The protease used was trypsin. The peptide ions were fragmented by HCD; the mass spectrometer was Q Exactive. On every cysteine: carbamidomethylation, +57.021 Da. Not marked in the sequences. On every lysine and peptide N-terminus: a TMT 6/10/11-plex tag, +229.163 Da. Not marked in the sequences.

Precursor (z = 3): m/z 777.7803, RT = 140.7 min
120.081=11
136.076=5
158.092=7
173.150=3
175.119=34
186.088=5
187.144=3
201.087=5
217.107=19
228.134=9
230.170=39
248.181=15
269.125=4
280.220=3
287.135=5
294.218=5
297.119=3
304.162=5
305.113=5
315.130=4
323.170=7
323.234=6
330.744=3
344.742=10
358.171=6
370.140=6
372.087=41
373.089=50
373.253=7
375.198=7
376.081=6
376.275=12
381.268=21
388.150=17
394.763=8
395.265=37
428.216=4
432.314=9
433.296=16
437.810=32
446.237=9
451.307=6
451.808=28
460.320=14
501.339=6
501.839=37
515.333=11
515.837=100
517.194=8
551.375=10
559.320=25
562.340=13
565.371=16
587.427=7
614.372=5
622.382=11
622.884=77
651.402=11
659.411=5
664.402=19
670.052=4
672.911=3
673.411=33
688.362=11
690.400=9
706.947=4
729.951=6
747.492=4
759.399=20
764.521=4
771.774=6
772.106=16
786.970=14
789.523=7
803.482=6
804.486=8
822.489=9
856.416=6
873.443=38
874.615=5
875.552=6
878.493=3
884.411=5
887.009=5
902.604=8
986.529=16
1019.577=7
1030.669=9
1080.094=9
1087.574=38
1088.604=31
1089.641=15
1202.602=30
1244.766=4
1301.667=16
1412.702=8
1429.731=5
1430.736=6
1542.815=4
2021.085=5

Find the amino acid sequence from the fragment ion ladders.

Taking the precursor at m/z 777.7803 with its charge of 3+, we get a neutral mass of 2330.319 Da.

The y series goes from the C-terminus, and its starting value is water plus a proton (19.018):
y1 175.119: +156.101 = R
y2 304.162: +129.043 = E
y3 375.198: +71.036 = A
y4 446.237: +71.039 = A
y5 559.320: +113.083 = L/I
y6 688.362: +129.042 = E
y7 759.399: +71.037 = A
y8 873.443: +114.044 = N
y9 986.529: +113.086 = L/I
y10 1087.574: +101.045 = T
y11 1202.602: +115.028 = D
y12 1301.667: +99.065 = V
y13 1429.731: +128.064 = Q
y14 1542.815: +113.084 = L/I
From: last y ion; to: whole peptide (MH+); difference: 788.51 = a gap (residues unknown)

Reading the b ions from the N-terminus, with a proton (1.007) as the start:
b1 587.427: +586.420 = K(+229.16) with the terminal +229.16
b3 789.523: +202.096 = a gap (could be A + M, or T + T, in either order)
b4 902.604: +113.081 = L/I
b5 1030.669: +128.065 = Q
b7 1244.766: +214.097 = a gap (could be D + V, in either order)

Sequence with mass gaps: K(202.096 Da)LQVDTLNAELAAER. I and L are not distinguished.

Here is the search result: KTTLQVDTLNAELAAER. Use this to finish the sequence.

Gap 202.096 -> TT (202.095)
Calculated mass 2330.321 Da; observed 2330.319 Da.

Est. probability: 0.99
Interpreted peaks: {"515.837": "b5++", "622.884": "b7++", "230.170": "intact tag", "873.443": "y8", "1087.574": "y10", "395.265": "b3++", "175.119": "y1", "673.411": "b8++", "1202.602": "y11", "451.808": "b4++", "559.320": "y5", "759.399": "y7", "664.402": "b8-H2O++", "1301.667": "y12", "565.371": "b6++", "986.529": "y9", "772.106": "p-NH3+++", "786.970": "b10++", "688.362": "y6", "344.742": "b2++", "822.489": "b11++", "446.237": "y4", "228.134": "int. QV", "1030.669": "b5", "902.604": "b4", "1412.702": "y13-NH3", "789.523": "b3", "158.092": "y1-NH3", "587.427": "b1", "375.198": "y3", "856.416": "y8-NH3", "1430.736": "y13 isotope", "729.951": "b9++", "358.171": "y3-NH3", "771.774": "p-H2O+++", "1429.731": "y13", "874.615": "a4", "614.372": "b7-NH3++", "887.009": "b12++", "201.087": "int. AE", "186.088": "int. NA", "294.218": "b1++", "304.162": "y2", "287.135": "y2-NH3", "428.216": "y8-H2O++", "1542.815": "y14", "1244.766": "b7", "315.130": "int. NAE", "297.119": "int. NAE-H2O", "878.493": "b12-NH3++"}